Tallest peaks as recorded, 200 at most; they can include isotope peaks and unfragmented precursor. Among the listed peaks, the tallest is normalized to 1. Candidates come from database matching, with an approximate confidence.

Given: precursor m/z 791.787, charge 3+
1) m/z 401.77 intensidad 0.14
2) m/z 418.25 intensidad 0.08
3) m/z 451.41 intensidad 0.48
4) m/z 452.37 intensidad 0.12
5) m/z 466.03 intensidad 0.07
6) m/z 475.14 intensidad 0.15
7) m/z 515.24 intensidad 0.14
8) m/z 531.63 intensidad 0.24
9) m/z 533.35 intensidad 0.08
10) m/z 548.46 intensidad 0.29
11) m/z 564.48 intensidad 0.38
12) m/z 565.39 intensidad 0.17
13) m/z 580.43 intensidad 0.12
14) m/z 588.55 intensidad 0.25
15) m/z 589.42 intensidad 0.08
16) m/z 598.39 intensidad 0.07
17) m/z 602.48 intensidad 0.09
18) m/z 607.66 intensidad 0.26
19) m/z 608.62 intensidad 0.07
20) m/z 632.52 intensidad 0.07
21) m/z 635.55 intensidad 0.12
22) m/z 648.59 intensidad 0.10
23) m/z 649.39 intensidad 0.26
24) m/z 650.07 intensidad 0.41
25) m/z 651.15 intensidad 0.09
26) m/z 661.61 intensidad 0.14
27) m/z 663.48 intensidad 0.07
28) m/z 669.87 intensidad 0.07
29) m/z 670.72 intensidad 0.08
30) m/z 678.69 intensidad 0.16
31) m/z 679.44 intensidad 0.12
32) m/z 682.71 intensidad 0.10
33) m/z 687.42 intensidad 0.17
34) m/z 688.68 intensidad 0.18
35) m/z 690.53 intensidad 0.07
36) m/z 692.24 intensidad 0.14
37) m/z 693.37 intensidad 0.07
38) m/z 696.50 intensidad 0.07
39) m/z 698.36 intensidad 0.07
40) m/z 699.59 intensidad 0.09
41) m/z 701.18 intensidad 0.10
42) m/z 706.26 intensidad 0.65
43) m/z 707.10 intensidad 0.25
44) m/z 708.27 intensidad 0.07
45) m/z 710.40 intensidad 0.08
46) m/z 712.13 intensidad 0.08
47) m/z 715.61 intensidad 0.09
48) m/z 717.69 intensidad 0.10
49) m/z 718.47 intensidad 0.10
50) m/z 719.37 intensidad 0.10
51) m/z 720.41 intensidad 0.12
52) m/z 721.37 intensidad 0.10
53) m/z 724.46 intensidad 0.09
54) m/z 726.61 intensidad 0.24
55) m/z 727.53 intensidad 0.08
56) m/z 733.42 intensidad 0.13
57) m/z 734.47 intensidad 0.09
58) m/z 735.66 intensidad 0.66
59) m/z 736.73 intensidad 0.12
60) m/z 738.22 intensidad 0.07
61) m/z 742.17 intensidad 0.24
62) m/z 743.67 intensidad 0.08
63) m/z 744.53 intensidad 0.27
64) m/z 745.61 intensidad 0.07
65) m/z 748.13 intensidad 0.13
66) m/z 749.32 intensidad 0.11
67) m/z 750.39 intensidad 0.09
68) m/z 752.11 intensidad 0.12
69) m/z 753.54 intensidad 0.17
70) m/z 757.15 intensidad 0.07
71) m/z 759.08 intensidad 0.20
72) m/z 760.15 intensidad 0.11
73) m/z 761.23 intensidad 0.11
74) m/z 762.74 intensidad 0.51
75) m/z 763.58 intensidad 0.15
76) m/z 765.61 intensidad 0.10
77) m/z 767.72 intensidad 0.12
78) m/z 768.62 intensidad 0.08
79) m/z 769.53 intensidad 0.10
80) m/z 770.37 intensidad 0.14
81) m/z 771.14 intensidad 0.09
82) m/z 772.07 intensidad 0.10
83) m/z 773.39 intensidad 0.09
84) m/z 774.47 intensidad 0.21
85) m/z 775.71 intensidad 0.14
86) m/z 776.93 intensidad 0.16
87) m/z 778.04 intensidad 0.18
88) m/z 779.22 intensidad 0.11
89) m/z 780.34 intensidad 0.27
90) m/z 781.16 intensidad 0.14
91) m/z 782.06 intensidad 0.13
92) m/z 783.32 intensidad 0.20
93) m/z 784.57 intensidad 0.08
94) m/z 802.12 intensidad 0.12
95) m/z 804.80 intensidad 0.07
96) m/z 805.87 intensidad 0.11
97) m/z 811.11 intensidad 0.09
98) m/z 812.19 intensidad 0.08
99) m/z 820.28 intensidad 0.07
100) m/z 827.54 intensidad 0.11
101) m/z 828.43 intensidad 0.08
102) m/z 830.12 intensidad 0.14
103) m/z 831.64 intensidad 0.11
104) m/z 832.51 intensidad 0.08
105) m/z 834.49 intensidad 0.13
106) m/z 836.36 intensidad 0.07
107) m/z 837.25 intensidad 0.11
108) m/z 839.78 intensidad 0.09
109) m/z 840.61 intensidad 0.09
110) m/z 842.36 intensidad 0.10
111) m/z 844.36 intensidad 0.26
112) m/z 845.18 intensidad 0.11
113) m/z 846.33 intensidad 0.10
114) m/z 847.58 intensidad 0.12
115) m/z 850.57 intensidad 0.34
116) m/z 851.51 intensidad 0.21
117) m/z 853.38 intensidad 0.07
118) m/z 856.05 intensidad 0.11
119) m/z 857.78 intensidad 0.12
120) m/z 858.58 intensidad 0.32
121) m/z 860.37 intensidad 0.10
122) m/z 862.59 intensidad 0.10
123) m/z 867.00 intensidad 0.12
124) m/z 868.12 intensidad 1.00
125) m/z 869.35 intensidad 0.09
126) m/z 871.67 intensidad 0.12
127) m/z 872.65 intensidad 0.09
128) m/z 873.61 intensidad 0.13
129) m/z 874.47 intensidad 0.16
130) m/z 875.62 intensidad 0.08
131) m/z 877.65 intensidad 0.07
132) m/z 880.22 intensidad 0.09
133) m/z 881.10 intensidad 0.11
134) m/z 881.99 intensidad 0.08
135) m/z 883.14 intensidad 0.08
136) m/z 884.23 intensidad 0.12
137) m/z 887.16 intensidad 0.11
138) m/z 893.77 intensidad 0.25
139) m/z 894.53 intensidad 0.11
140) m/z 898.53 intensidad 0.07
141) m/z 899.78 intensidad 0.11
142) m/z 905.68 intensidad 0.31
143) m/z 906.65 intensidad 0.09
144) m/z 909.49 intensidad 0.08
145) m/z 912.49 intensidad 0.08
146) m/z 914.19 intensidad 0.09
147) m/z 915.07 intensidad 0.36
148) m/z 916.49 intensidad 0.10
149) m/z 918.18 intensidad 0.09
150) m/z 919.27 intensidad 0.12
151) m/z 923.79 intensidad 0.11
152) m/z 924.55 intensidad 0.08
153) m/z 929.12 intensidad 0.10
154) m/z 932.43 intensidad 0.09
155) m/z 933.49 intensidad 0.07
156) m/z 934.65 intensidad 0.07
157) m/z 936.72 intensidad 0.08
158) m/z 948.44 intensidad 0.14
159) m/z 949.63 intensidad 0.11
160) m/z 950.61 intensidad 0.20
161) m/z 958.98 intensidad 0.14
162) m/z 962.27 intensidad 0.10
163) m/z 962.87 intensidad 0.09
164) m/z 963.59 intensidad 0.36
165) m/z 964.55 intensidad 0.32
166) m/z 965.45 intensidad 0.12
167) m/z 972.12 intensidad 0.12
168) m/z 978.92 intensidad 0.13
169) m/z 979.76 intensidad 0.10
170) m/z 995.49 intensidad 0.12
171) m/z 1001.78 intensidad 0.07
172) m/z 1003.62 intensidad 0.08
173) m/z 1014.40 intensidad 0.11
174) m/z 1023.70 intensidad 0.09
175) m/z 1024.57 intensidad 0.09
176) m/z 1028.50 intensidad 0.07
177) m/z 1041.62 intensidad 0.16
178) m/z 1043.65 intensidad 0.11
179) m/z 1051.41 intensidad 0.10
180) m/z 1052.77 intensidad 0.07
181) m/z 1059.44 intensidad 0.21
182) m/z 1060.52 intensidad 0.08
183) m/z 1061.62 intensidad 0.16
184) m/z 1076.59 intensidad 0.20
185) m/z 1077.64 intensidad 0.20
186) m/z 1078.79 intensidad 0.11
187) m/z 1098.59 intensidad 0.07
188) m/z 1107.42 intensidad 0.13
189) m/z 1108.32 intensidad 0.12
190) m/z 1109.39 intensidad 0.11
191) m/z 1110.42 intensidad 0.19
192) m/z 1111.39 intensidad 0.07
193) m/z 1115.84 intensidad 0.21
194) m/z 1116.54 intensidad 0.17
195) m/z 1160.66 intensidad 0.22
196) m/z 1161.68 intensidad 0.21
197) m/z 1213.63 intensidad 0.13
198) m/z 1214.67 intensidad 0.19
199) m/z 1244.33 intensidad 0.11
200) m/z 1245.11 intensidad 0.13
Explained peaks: y3 +ENR 418.25, y5 +IG 588.55, y6 +V 687.42, y7 +Y 850.57, y8 +I 963.59, y10^2+ +HL 607.66, y15^2+ 877.65, b2 +(tmtpro)-DL 533.35, b7 1061.62, b10^2+ +VHL 706.26, b11^2+ +I 762.74, b13^2+ +YV 893.77, b15^2+ +IG 978.92, y5 isotope 589.42, y7 isotope 851.51
Rank 1: (tmtpro)-DLSLSQLVHLIYVIGENR (prob. 99%)
PTMs: a TMTpro tag on the N-terminus
Share of listed intensity explained: 13%
Bond coverage: 9 of 17
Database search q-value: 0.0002
Protein: FAST kinase domain-containing protein 5, mitochondrial (FASTKD5, Q7L8L6)
Residues: 275-292
Organism: Homo sapiens
Neutral mass: 2372.339 Da
Order taken from the database: D1-L2, L4-L7, H9-L10, I14-G15, E16-R18

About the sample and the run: The specimen is from Homo sapiens. The sample: strain: HEK293T; material: cultured cells; extract: AHA-labelled newly synthesized proteins, streptavidin enrichment. The protease here was trypsin. Instrument used: Orbitrap Fusion Lumos. Fragmentation used: CID. Fragment m/z values are accurate only to about 0.5.